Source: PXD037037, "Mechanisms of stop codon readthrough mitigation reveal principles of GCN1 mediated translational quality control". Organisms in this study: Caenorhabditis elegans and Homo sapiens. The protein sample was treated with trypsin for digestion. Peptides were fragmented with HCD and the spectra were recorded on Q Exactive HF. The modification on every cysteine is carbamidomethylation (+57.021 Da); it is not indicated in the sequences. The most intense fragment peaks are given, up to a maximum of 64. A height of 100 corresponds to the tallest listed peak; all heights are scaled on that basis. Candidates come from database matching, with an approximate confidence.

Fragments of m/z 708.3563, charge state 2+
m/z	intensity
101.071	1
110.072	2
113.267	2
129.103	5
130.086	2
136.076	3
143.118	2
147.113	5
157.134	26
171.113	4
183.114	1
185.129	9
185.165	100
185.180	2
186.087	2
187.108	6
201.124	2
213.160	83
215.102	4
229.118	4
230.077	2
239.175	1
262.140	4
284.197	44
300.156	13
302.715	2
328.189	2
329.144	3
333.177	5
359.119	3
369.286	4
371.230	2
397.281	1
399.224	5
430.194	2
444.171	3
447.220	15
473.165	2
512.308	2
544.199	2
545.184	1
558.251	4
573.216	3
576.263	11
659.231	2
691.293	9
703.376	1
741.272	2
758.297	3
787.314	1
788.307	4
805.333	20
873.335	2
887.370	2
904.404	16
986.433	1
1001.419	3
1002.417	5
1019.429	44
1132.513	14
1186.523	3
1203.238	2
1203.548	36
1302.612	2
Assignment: LVAIDVNDENADK
Confidence: high, 99%
Theoretical neutral mass: 1414.6940 Da
Precursor mass error: +2.9 ppm
Backbone bonds with an ion: 12 of 12
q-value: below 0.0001
From protein: Inorganic pyrophosphatase 1 (pyp-1, Q18680)
Position in protein: 299-311
Order not fixed by the main ion series: none
Marked peaks: y1-H2O = 129.103; y1-NH3 = 130.086; internal-VA-CO = 143.118; y1 = 147.113; internal-AI-CO = 157.134; internal-VA = 171.113; internal-AI = 185.129; a2 = 185.165; internal-NA = 186.087; internal-DV-CO = 187.108; internal-ID-CO = 201.124; b2 = 213.160; internal-DV = 215.102; internal-ID = 229.118; internal-ND = 230.077; y2 = 262.140; b3 = 284.197; internal-AID = 300.156; internal-IDV = 328.189; internal-DVN = 329.144; y3 = 333.177; internal-NDE = 359.119; a4 = 369.286; b4 = 397.281; internal-VAID = 399.224; y4-NH3 = 430.194; internal-DVND = 444.171; y4 = 447.220; internal-NDEN = 473.165; b5 = 512.308; y5-H2O = 558.251; y5 = 576.263; y6 = 691.293; y7-NH3 = 788.307; y7 = 805.333; y8-NH3 = 887.370; y8 = 904.404; y9-H2O = 1001.419; y9 = 1019.429; y10 = 1132.513; y11-NH3 = 1186.523; y11 = 1203.548; y12 = 1302.612